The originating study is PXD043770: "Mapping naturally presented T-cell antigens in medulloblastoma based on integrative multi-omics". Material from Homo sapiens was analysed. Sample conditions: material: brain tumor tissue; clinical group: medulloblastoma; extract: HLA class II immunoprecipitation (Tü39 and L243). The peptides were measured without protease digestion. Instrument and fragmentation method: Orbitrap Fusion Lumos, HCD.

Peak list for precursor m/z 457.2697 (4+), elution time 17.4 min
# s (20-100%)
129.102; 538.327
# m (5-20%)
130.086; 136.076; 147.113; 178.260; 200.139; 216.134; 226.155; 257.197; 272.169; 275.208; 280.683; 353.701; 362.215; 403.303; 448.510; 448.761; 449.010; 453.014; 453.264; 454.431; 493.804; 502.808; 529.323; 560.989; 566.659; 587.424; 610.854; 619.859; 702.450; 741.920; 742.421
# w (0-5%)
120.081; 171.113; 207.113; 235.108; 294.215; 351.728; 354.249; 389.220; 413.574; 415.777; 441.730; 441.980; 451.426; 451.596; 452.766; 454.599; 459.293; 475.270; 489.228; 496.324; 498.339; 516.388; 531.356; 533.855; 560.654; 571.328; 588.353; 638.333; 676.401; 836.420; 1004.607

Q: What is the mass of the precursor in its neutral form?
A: With 1.00728 as the proton mass, (m/z − 1.00728) × 4 = 1825.050 Da.

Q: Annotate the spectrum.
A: y1 147.113, y2 275.208, y3 403.303, y4 516.388, y5 587.424, y5++ 294.215, y6 702.450, y6++ 351.728, y7++ 415.777, y8++ 459.293, y9 1004.607, y9++ 502.808, y10++ 538.327, y11++ 619.859, y11+++ 413.574, y12++ 676.401, y13++ 741.920, y15+++ 566.659, b2 216.134, b4 475.270, b5 588.353, b15+++ 560.654, y1-H2O 129.102, y1-NH3 130.086, y2-H2O 257.197, y9-H2O++ 493.804, y10-H2O++ 529.323, y11-H2O++ 610.854, b5-NH3 571.328, parent-H2O++++ 452.766, parent-NH3++++ 453.014, int YA-CO 207.113, int YA 235.108, immonium Y 136.076, parent-NH3++++ isotope 453.264, y13++ isotope 742.421

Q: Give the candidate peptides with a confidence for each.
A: KSKMIYASSKDAIKKK (99%)

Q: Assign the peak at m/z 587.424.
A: Ion y5 is the peak at m/z 587.424: the last 5 residues (AIKKK), charge 1+.

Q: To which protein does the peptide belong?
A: Cofilin-1 (CFL1, P23528), residues 112 to 127 (shared; other genes: 2).

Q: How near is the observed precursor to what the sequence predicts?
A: Using the theoretical m/z of 457.2697, one obtains an error of +0.1 ppm.